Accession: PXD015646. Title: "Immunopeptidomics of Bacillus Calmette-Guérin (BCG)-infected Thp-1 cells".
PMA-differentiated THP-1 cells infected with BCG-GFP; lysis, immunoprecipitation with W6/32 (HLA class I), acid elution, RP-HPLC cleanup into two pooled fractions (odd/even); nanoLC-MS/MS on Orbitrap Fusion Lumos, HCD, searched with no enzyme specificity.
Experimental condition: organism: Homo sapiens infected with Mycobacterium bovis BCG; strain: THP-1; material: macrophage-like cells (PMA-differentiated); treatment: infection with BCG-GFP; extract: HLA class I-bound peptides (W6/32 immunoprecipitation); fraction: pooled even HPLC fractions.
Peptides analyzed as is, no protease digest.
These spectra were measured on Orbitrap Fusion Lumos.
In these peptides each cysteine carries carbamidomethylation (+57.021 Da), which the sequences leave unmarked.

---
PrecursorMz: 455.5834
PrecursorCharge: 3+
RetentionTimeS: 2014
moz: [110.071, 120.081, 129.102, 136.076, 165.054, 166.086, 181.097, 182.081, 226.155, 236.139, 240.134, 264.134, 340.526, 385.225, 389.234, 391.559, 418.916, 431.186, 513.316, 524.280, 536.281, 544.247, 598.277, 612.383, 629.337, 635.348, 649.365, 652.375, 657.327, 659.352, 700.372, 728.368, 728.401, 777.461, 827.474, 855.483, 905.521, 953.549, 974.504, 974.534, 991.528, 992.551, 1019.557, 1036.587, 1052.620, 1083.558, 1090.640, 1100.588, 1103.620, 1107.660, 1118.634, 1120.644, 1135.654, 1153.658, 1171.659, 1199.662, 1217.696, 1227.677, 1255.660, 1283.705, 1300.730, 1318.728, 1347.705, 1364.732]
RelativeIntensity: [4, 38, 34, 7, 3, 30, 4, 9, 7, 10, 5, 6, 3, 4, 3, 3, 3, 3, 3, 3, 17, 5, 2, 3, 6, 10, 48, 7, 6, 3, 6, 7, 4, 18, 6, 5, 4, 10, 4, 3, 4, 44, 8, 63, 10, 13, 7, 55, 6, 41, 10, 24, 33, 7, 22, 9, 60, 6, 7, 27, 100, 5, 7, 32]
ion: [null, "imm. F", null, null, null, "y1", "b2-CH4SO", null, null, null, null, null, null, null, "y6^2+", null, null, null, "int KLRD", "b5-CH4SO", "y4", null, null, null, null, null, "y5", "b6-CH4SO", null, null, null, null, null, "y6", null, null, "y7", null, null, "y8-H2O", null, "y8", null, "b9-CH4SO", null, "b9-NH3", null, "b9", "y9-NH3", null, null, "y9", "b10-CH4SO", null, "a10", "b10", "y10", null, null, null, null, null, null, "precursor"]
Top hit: M(+15.99)PKSQKLRDVF
Posterior probability: 0.99
Molecular formula: C60H101N17O17S; Monoisotopic mass: 1363.7282 Da; Mass error: +0.1 ppm; Explained intensity: 57%